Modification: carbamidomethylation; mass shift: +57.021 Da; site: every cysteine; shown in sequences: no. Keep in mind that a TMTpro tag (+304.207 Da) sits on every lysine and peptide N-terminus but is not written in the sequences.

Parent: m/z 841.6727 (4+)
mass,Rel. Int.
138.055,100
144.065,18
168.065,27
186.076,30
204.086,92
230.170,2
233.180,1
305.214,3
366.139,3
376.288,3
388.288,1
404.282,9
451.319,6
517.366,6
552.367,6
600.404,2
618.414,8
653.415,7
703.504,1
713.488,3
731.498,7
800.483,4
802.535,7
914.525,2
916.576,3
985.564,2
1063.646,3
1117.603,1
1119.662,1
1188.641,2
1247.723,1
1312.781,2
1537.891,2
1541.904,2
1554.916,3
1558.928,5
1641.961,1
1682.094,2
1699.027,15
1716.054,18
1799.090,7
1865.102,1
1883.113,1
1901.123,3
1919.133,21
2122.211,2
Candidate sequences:
  VLTLANFTTK with an N-glycan of about 1648 Da, composition not settled (confidence 90%)
Precursor neutral mass: 3362.662 Da
Explained peaks: [(451.319, "y1"), (552.367, "y2"), (653.415, "y3"), (800.483, "y4"), (914.525, "y5"), (985.564, "y6"), (1312.781, "y9"), (404.282, "b1"), (517.366, "b2"), (618.414, "b3"), (731.498, "b4"), (802.535, "b5"), (916.576, "b6"), (1063.646, "b7"), (600.404, "b3-H2O"), (713.488, "b4-H2O"), (1247.723, "b9-H2O"), (376.288, "a1"), (703.504, "a4"), (138.055, "oxonium HexNAc fragment"), (144.065, "oxonium HexNAc fragment"), (168.065, "oxonium HexNAc-2H2O"), (186.076, "oxonium HexNAc-H2O"), (204.086, "oxonium HexNAc"), (366.139, "oxonium HexHexNAc"), (1716.054, "Y0"), (1919.133, "Y1"), (2122.211, "Y2"), (305.214, "cleaved tag")]

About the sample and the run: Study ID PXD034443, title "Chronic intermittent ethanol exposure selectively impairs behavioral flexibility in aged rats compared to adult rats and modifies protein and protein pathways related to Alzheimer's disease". Origin (species): Rattus norvegicus. The sample: material: hippocampus; time: aged (70 weeks old at start); tmt mix: ethanol gavage and water gavage rats; fraction: 20. Proteolysis: trypsin. For these measurements the instrument was Q Exactive HF.